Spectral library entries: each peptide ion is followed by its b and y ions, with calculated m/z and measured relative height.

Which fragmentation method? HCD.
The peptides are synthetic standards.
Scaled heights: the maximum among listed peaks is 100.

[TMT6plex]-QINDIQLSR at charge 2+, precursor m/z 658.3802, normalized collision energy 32
[
1) 175.119|25 (y1)
2) 262.151|5 (y2)
3) 358.229|32 (b1)
4) 375.235|4 (y3)
5) 471.313|12 (b2)
6) 503.294|6 (y4)
7) 585.356|9 (b3)
8) 616.378|82 (y5)
9) 700.383|100 (b4)
10) 731.405|3 (y6)
11) 813.467|23 (b5)
12) 845.448|19 (y7)
13) 941.525|32 (b6)
14) 958.532|27 (y8)
15) 1054.609|11 (b7)
16) 1141.641|15 (b8)
]

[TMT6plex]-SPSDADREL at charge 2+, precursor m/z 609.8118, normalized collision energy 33
[
1) 132.102|4 (y1)
2) 261.145|2 (y2)
3) 317.202|64 (b1)
4) 417.246|58 (y3)
5) 451.714|3 (y8++)
6) 479.743|34 (b7++)
7) 501.287|5 (b3)
8) 532.273|2 (y4)
9) 544.265|22 (b8++)
10) 603.310|90 (y5)
11) 616.314|100 (b4)
12) 687.351|13 (b5)
13) 718.337|1 (y6)
14) 802.378|38 (b6)
15) 805.369|2 (y7)
16) 902.421|33 (y8)
]

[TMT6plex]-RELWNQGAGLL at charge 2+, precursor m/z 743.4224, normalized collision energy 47
[
1) 132.102|26 (y1)
2) 245.186|14 (y2)
3) 386.271|45 (b1)
4) 464.764|77 (b5++)
5) 515.314|71 (b2)
6) 528.793|69 (b6++)
7) 557.304|100 (b7++)
8) 592.822|20 (b8++)
9) 621.333|9 (b9++)
10) 628.398|24 (b3)
11) 814.477|17 (b4)
12) 928.520|52 (b5)
13) 1056.579|9 (b6)
14) 1113.600|9 (b7)
15) 1184.637|5 (b8)
16) 1241.659|4 (b9)
]

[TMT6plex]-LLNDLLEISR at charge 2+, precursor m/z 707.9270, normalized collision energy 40
[
1) 175.119|52 (y1)
2) 262.151|12 (y2)
3) 343.254|56 (b1)
4) 375.235|37 (y3)
5) 456.338|19 (b2)
6) 504.278|7 (y4)
7) 570.381|12 (b3)
8) 617.362|8 (y5)
9) 685.408|100 (b4)
10) 730.446|65 (y6)
11) 798.492|49 (b5)
12) 845.473|8 (y7)
13) 911.576|23 (b6)
14) 959.516|14 (y8)
15) 1040.619|25 (b7)
16) 1072.600|22 (y9)
17) 1153.703|2 (b8)
]

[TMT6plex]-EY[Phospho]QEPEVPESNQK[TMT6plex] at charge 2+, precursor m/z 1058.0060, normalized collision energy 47
[
1) 359.213|100 (b1)
2) 376.276|33 (y1)
3) 504.334|17 (y2)
4) 602.242|45 (b2)
5) 618.377|8 (y3)
6) 705.409|15 (y4)
7) 730.301|36 (b3)
8) 859.344|25 (b4)
9) 931.505|21 (y6)
10) 956.396|6 (b5)
11) 1085.439|9 (b6)
]

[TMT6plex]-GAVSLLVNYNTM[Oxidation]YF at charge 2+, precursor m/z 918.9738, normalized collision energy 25
[
1) 329.150|21 (y2)
2) 457.297|15 (b3)
3) 476.185|24 (y3)
4) 544.329|6 (b4)
5) 577.233|14 (y4)
6) 657.413|27 (b5)
7) 691.276|5 (y5)
8) 770.497|63 (b6)
9) 854.339|7 (y6)
10) 869.566|100 (b7)
11) 968.382|10 (y7)
12) 983.609|50 (b8)
13) 1146.672|37 (b9)
14) 1260.715|31 (b10)
15) 1361.763|17 (b11)
16) 1508.798|10 (b12)
]

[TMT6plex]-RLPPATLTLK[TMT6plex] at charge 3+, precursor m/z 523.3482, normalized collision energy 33
[
1) 193.639|5 (b1++)
2) 245.184|3 (y2++)
3) 250.181|5 (b2++)
4) 295.707|5 (y3++)
5) 298.708|6 (b3++)
6) 347.234|12 (b4++)
7) 352.249|3 (y4++)
8) 376.276|77 (y1)
9) 382.753|20 (b5++)
10) 386.271|13 (b1)
11) 433.276|51 (b6++)
12) 486.818|2 (y7++)
13) 489.360|81 (y2)
14) 489.819|61 (b7++)
15) 499.355|9 (b2)
16) 535.345|30 (y8++)
17) 540.342|64 (b8++)
18) 590.407|100 (y3)
19) 596.884|12 (b9++)
20) 703.492|21 (y4)
21) 764.498|7 (b5)
22) 804.539|9 (y5)
23) 865.546|12 (b6)
24) 875.576|4 (y6)
25) 972.629|3 (y7)
26) 978.630|4 (b7)
27) 1069.682|2 (y8)
28) 1079.677|3 (b8)
]

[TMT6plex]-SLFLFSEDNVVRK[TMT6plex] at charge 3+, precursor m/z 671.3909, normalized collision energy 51
[
1) 317.202|77 (b1)
2) 376.276|40 (y1)
3) 422.782|6 (y5++)
4) 430.286|77 (b2)
5) 532.377|4 (y2)
6) 577.355|100 (b3)
7) 690.439|46 (b4)
8) 837.507|10 (b5)
9) 844.557|10 (y5)
10) 924.539|2 (b6)
11) 1168.609|4 (b8)
12) 1175.658|2 (y8)
13) 1322.727|2 (y9)
]

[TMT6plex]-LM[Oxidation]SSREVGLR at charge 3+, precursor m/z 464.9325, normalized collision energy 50
[
1) 175.119|100 (y1)
2) 288.203|6 (y2)
3) 343.254|46 (b1)
4) 345.224|35 (y3)
5) 365.222|10 (y6++)
6) 408.738|16 (y7++)
7) 444.293|38 (y4)
8) 452.254|5 (y8++)
9) 490.290|4 (b2)
10) 573.336|30 (y5)
]